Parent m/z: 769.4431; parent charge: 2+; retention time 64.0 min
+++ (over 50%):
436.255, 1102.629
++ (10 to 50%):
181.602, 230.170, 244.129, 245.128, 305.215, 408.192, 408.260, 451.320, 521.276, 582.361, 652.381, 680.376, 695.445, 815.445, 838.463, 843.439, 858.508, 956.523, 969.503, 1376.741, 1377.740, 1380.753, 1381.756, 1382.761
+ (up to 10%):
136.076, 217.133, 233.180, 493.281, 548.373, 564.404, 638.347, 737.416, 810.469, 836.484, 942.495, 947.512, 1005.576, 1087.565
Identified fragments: 451.320: y1+ +K(tmtpro); 582.361: y2+ +M; 695.445: y3+ +L; 858.508: y4+ +Y; 1005.576: y5+ +F; 1102.629: y6+ +P; 436.255: b1+ +(tmtpro)-M; 680.376: b3+ +PF; 843.439: b4+ +Y; 956.523: b5+ +L; 1087.565: b6+ +M; 408.260: a1+; 652.381: a3+; 815.445: a4+; 217.133: int PF-CO; 245.128: int PF; 408.192: int PFY; 521.276: int PFYL; 136.076: immonium Y; 305.215: tag ion
Best hit: (tmtpro)-MPFYLMK(tmtpro)
Conf.: high
Modified residues: a TMTpro tag on the N-terminus and a TMTpro tag on K7; Chemical formula: C61[13C]14H118N10[15N]4O15S2; Mass error: +1.5 ppm; Intensity explained: 69%; Bond coverage: 6 of 6; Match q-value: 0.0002; Source protein: WW domain-binding protein 2 (Wbp2, P97765); Organism: Mus musculus; Precursor neutral mass: 1536.872 Da; Residues whose order the peaks leave open: none

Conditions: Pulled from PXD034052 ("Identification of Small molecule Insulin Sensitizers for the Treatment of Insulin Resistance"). The sample under study is from Mus musculus. The study develops a luminescence-based high-throughput assay for GLUT4 translocation and identifies a small-molecule insulin sensitizer that acts through Unc119 proteins, independently of PPAR. Proteomics samples were TMTpro 16-plex labelled, pooled and fractionated, so each run holds a mix of conditions. Proteolysis was carried out with trypsin. The fragmentation method was HCD, and the measurements were made on Orbitrap Eclipse.